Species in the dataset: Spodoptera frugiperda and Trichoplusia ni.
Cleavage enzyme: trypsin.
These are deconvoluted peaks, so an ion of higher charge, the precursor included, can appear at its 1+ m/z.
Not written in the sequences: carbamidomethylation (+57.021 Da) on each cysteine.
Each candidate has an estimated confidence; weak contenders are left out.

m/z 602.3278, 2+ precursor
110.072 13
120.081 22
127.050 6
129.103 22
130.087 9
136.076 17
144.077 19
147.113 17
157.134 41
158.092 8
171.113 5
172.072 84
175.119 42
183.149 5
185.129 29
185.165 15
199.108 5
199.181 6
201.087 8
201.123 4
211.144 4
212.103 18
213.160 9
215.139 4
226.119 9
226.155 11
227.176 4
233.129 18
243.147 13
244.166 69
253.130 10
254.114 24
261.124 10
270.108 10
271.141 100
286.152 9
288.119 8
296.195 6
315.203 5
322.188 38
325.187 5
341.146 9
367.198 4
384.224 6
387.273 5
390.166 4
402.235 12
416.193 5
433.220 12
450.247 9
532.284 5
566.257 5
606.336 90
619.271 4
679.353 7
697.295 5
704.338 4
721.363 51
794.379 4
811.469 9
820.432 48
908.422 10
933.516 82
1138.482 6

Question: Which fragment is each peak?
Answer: 120.081 immonium F; 144.077 a2; 158.092 y1-NH3; 172.072 b2; 175.119 y1; 185.165 internal VL-CO; 213.160 internal VL; 243.147 a3; 253.130 b3-H2O; 254.114 b3-NH3; 271.141 b3; 286.152 y2-NH3; 367.198 b4-NH3; 384.224 b4; 433.220 y3-NH3; 450.247 y3; 532.284 y4-NH3; 606.336 y5; 704.338 y6-NH3; 721.363 y6; 820.432 y7; 933.516 y8

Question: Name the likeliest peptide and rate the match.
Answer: NGVLVDGVFQR - 99%

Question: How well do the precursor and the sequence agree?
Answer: The calculated m/z equals 602.3277; accordingly, the error equals +0.2 ppm.